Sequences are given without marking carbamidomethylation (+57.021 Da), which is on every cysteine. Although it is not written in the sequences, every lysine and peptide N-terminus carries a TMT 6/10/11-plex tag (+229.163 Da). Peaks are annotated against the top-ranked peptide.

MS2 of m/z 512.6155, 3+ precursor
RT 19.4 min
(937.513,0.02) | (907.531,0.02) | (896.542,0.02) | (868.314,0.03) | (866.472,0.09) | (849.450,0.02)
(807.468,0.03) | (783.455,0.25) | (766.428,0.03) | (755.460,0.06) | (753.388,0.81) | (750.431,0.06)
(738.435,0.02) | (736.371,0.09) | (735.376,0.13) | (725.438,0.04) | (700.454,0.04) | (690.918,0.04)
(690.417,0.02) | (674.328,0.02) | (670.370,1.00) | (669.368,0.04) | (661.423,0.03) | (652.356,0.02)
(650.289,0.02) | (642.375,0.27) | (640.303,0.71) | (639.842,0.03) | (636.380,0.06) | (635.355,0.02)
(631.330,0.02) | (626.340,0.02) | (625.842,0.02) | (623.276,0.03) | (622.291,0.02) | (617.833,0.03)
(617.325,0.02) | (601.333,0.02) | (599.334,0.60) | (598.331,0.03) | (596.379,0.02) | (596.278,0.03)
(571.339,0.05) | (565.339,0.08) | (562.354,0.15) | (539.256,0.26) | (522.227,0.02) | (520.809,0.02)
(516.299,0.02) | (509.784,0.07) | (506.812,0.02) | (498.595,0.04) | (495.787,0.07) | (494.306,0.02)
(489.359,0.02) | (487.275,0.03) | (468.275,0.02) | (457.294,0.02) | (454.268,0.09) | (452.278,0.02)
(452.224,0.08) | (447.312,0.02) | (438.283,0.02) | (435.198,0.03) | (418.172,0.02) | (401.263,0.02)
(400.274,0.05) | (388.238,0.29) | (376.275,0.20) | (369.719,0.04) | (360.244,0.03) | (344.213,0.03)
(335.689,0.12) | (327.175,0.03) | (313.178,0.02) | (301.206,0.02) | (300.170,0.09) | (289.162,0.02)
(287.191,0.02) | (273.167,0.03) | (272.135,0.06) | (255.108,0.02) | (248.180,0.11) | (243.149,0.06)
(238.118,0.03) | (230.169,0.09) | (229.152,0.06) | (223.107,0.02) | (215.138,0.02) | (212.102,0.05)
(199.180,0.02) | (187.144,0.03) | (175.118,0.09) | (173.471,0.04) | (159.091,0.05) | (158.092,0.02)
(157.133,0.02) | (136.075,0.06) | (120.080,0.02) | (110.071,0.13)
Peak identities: [(136.075, "imm Y"), (158.092, "y1-NH3+"), (175.118, "y1+"), (187.144, "internal LT-CO"), (212.102, "internal PN"), (215.138, "internal LT"), (230.169, "tag ion"), (272.135, "y2-NH3+"), (287.191, "b1+"), (289.162, "y2+"), (360.244, "a2+"), (388.238, "b2+"), (435.198, "y3-NH3+"), (452.224, "y3+"), (457.294, "a3+"), (522.227, "y4-NH3+"), (539.256, "y4+"), (571.339, "a4+"), (599.334, "b4+"), (622.291, "y5-H2O+"), (623.276, "y5-NH3+"), (640.303, "y5+"), (642.375, "a5+"), (652.356, "b5-H2O+"), (670.370, "b5+"), (735.376, "y6-H2O+"), (753.388, "y6+"), (755.460, "a6+"), (766.428, "b6-NH3+"), (783.455, "b6+"), (849.450, "y7-NH3+"), (866.472, "y7+"), (896.542, "b7+"), (937.513, "y8+")]
Peptide call: GTPNAILTSYNR
Match probability: 0.99
PTMs: only the fixed ones
Chemical formula: C64[13C]4H111N18[15N]O21
Monoisotopic mass: 1534.8306 Da
Mass error: -3.9 ppm
Matched intensity: 66%
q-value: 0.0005
Taxon: Chaetomium thermophilum
Neutral mass: 1534.825 Da
Stretches of unproven order: P3-N4

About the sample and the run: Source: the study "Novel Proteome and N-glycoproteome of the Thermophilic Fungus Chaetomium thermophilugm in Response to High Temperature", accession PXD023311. Organism of origin: Thermochaetoides thermophila. Digestion enzyme: trypsin. MS2 spectra: HCD, acquired on Q Exactive Plus.